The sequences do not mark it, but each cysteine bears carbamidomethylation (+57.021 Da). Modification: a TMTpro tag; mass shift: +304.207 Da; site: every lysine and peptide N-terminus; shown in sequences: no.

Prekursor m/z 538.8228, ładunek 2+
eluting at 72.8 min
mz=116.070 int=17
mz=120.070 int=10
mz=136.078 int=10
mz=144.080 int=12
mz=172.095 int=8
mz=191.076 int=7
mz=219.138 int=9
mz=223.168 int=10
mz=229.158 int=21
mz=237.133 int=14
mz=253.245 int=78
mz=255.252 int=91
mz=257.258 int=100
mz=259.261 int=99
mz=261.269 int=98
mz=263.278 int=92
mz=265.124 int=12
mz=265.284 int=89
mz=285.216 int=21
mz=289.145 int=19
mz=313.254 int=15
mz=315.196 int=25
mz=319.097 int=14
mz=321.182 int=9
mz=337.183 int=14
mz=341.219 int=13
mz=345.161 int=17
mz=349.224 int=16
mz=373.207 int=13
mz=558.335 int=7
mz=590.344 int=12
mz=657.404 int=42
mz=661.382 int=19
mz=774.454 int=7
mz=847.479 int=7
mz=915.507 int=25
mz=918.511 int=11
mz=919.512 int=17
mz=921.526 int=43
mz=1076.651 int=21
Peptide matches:
1. DVAALAGR	90%
Elemental formula: C40[13C]7H82N12[15N]2O14 | Calculated mass: 1075.6310 Da | Matched intensity: 7% | Bond coverage: 4 of 7 | Protein's organism: Cricetulus griseus
Assignments: y7 657.404, b4 661.382, b3 590.344, y6 558.335

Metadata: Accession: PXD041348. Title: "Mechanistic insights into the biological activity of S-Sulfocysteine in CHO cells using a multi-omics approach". The origin of the sample is Cricetulus griseus. Experimental condition: run type: fraction series; strain: CHO-K1 GS; material: cells; extract: tryptic peptides, high pH reversed-phase fraction; fraction: fraction 2. Proteolysis was carried out with trypsin. The instrument was timsTOF Pro.